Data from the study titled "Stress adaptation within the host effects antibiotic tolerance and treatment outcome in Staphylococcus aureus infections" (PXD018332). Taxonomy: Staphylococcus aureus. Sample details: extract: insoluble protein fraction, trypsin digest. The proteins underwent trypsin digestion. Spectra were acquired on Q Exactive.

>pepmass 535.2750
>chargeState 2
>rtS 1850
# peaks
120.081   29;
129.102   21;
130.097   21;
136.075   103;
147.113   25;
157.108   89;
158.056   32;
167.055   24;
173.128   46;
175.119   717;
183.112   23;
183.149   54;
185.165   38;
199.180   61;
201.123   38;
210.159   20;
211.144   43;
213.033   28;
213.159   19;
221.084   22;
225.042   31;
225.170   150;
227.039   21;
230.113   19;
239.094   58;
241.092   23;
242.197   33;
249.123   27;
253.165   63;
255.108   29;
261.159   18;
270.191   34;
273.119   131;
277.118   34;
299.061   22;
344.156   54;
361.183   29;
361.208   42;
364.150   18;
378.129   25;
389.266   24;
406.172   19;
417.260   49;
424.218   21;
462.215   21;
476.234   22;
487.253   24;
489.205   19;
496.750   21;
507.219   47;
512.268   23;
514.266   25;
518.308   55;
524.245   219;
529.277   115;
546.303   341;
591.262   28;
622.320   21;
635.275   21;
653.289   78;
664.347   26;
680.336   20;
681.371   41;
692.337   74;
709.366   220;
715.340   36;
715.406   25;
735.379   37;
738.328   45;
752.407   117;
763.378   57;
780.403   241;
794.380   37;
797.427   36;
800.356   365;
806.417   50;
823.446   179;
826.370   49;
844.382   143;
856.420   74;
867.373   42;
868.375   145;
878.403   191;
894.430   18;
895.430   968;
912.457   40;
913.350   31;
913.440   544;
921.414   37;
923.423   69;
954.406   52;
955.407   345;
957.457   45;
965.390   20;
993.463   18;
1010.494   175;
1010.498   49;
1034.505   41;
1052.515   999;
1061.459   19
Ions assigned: y1 +R = 175.119; y3 +AD = 361.183; y4 +Y = 524.245; y5 +E = 653.289; y6 +F = 800.356; y7 +L = 913.440; b2 +RL = 270.191; b3 +F = 417.260; b4 +E = 546.303; b5 +Y = 709.366; b6 +A = 780.403; b7 +D = 895.430; y1-H2O = 157.108; y2-NH3 = 273.119; y3-NH3 = 344.156; y4-NH3 = 507.219; y5-H2O = 635.275; b2-NH3 = 253.165; b4-NH3 = 529.277; b5-NH3 = 692.337; b6-NH3 = 763.378; b7-NH3 = 878.403; a2 = 242.197; a3 = 389.266; a4 = 518.308; a5 = 681.371; a6 = 752.407; int. FE-CO = 249.123; int. LF = 261.159; int. FE = 277.118; int. EYA = 364.150; Imm-F = 120.081; Imm-Y = 136.075
Shortlist:
1) RLFEYADR	high, 99%
Modifications: none
Calculated monoisotopic mass: 1068.5352 Da
Source protein: Putative hemin import ATP-binding protein HrtA (hrtA, Q99RR8)
Apparently also in the isolation window: ISEFDDVDK (2+), giving y1 = 147.113; b2 = 201.123; y3 = 361.208; y4 = 476.234; y5 = 591.262; y6 = 738.328; y7 = 867.373; y8 = 954.406